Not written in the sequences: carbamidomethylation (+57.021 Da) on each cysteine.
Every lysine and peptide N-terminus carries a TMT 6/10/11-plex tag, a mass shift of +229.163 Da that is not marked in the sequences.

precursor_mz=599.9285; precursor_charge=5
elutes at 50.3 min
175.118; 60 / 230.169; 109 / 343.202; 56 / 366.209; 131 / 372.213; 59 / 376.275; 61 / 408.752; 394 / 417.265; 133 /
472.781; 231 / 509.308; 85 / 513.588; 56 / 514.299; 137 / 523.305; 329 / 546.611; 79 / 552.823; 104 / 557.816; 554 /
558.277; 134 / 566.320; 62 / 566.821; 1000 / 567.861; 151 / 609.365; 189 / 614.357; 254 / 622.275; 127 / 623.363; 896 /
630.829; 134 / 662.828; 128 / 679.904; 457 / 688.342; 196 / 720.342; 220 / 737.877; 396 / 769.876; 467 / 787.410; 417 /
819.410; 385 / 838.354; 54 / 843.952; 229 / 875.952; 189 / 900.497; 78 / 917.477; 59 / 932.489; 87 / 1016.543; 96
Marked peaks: 175.118 = y(1); 622.275 = y(4); 838.354 = y(6); 662.828 = y(8)^2; 720.342 = y(9)^2; 769.876 = y(10)^2; 513.588 = y(10)^3; 819.410 = y(11)^2; 546.611 = y(11)^3; 875.952 = y(12)^2; 932.489 = y(13)^2; 408.752 = b(4)^2; 472.781 = b(5)^2; 523.305 = b(6)^2; 566.821 = b(7)^2; 623.363 = b(8)^2; 679.904 = b(9)^2; 558.277 = y(4)-CH4SO; 630.829 = y(8)-CH4SO^2; 688.342 = y(9)-CH4SO^2; 737.877 = y(10)-CH4SO^2; 787.410 = y(11)-CH4SO^2; 843.952 = y(12)-CH4SO^2; 900.497 = y(13)-CH4SO^2; 514.299 = b(6)-H2O^2; 557.816 = b(7)-H2O^2; 614.357 = b(8)-H2O^2; 230.169 = tag ion
Potential peptides:
1) KGGDQTSLLVVDKETDHM(ox)YR (confident)
Modified residues: oxidation on M18
Molecular formula: C121[13C]12H218N31[15N]3O41S
Precursor mass error: +0.3 ppm
Share of listed intensity explained: 87%
Backbone bonds with an ion: 12 of 19
Protein: PDZ domain-containing protein (PDZK1, A0ABI7ZKX1)

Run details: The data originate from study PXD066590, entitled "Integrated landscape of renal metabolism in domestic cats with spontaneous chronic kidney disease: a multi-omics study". Sample species: Felis catus. The proteins had been digested by trypsin. Mass spectrometer used: Orbitrap Fusion Lumos.